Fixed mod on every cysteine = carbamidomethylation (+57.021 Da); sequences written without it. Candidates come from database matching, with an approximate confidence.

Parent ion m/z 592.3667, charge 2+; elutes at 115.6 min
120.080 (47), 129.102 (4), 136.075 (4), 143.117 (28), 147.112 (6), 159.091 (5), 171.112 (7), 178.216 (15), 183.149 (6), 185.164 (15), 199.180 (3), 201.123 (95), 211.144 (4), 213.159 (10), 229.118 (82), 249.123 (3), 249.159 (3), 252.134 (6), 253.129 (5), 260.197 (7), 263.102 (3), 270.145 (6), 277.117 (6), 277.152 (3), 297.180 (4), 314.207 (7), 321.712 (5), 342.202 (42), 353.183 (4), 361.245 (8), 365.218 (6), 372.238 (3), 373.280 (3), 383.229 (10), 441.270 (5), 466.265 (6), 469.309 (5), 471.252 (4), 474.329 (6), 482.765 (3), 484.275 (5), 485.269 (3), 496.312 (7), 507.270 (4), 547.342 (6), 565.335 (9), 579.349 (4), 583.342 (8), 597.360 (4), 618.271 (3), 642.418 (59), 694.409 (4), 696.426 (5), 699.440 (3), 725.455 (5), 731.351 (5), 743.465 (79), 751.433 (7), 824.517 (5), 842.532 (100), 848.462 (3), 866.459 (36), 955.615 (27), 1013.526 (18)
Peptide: DLIVTPATILK, secure, 99%
Modifications: none | Molecular formula: C55H98N12O16 | Calculated monoisotopic mass: 1182.7224 Da | Precursor error: -3.0 ppm | Matched intensity: 66% | Bonds covered: 8 of 10 | Observed mass: 1182.719 Da
Fragment matches:
y8	842.53
a2	201.12
b2	229.12
y7	743.47
y6	642.42
b3	342.20
y9	955.62
internal IV-CO	185.16
internal IV	213.16
internal PATI	383.23
a3	314.21
internal PATIL	496.31
y2	260.20
y4	474.33
internal TPA-H2O	252.13
y1	147.11
internal TPA	270.15
y7-H2O	725.46
y8-H2O	824.52
b4	441.27
y9-H2O²⁺	469.31
y6²⁺	321.71
y1-H2O	129.10
y3	373.28
y7²⁺	372.24

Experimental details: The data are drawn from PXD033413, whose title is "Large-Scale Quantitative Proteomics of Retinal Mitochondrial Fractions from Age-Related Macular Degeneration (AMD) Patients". The origin of the sample is Homo sapiens. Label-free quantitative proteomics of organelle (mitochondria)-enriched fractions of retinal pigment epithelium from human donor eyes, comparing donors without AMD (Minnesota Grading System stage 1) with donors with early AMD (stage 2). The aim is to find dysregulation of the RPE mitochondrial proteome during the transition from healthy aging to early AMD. Proteolytic enzyme: trypsin. These spectra were measured on Orbitrap Fusion Lumos.